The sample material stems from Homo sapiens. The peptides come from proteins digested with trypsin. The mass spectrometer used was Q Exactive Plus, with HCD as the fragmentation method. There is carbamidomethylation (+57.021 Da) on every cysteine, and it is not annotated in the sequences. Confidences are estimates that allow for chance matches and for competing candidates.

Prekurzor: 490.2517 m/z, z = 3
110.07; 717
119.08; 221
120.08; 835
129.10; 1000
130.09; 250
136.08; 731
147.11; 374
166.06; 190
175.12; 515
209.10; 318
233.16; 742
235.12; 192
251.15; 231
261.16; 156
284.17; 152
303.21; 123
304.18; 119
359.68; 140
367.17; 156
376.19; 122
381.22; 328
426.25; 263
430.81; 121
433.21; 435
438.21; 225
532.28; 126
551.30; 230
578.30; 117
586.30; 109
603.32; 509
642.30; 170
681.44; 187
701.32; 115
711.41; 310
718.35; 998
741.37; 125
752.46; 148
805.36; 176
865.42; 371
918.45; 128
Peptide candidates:
- TQHAILYM[+15.9949]NPHK [99%]
Mods: oxidation on M8 | Elemental formula: C65H101N19O18S | Theoretical neutral mass: 1467.7293 Da | Precursor mass error: +2.7 ppm | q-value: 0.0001 | Protein match: ATP-dependent RNA helicase DHX29 (DHX29, Q7Z478) | Order not fixed by the main ion series: T1-H3, M8-N9
Assigned peaks: 110.07 (imm. H), 129.10 (y1-H2O), 130.09 (y1-NH3), 136.08 (imm. Y), 147.11 (y1), 284.17 (y2), 367.17 (b3), 381.22 (y3), 438.21 (b4), 551.30 (b5), 578.30 (y5-CH4SO), 642.30 (y5), 741.37 (y6-CH4SO), 805.36 (y6), 918.45 (y7)